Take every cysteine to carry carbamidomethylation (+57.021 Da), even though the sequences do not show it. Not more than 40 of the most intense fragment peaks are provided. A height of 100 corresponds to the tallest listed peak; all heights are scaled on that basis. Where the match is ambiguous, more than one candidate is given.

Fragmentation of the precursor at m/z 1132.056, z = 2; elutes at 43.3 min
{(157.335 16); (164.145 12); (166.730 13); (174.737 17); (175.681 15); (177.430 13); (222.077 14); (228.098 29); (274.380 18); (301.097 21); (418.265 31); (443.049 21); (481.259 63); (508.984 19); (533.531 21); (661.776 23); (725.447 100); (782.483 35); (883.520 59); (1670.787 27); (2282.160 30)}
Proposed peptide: GCTVEQTDTSTTVTGPPIGTLK (prob. 0.60)
Fragment assignments: 418.265 is y4, 725.447 is y7, 782.483 is y8, 883.520 is y9, 301.097 is b3-H2O

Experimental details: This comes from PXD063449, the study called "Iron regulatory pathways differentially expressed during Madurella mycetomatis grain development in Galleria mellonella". Taxon: Madurella mycetomatis. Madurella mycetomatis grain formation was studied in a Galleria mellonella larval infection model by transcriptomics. Mycelia grown 7 days in iron-deplete medium, ground in liquid nitrogen, SDS lysis, FASP tryptic digest; 250 ng peptides on Dionex RSLCnano with Q Exactive, 2 h 13 min gradient, Top15 DDA; Proteome Discoverer search. Recorded for this sample: strain: MM55; material: mycelia; treatment: iron limitation; time: 7 days; medium: iron-deplete yeast nitrogen base with glucose and glutamine, pH 6.5; extract: SDS lysate, FASP tryptic digest. Protease: trypsin. The peptide ions were fragmented by HCD; the mass spectrometer was Q Exactive.